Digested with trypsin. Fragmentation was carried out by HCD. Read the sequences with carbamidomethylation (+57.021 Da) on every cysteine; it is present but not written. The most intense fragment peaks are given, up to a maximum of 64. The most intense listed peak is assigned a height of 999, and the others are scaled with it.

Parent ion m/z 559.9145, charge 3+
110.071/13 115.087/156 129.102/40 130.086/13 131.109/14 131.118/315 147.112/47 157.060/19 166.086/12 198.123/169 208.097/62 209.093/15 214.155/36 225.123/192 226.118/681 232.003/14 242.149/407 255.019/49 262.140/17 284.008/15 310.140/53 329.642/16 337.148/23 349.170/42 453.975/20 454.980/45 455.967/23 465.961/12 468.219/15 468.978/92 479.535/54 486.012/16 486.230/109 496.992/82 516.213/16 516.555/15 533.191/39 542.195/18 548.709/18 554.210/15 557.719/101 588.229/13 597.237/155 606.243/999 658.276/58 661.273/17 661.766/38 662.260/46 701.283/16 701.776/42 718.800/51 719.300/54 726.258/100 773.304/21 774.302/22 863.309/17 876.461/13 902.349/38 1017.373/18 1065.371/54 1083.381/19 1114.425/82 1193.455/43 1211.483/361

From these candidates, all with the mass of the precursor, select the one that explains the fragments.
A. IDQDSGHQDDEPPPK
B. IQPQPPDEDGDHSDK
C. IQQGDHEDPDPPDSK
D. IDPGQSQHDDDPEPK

Answer: B

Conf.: 0.99
Marked peaks: 110.07 is imm(H) | 129.10 is y1-H2O | 130.09 is y1-NH3 | 147.11 is y1 | 166.09 is y3-H2O²⁺ | 198.12 is int QP-CO | 214.16 is a2 | 225.12 is b2-NH3 | 226.12 is int QP | 242.15 is b2 | 262.14 is y2 | 310.14 is int PPD | 329.64 is y6²⁺ | 349.17 is y3 | 468.22 is y4-H2O | 479.54 is y13³⁺ | 486.23 is y4 | 548.71 is y10-H2O²⁺ | 554.21 is int PPDED | 557.72 is y10²⁺ | 597.24 is y11-H2O²⁺ | 606.24 is y11²⁺ | 658.28 is y6 | 661.27 is y12-H2O²⁺ | 661.77 is y12-NH3²⁺ | 718.80 is y13²⁺ | 719.30 is y13²⁺ 13C | 773.30 is y7 | 902.35 is y8 | 1017.37 is y9 | 1114.43 is y10 | 1193.46 is y11-H2O | 1211.48 is y11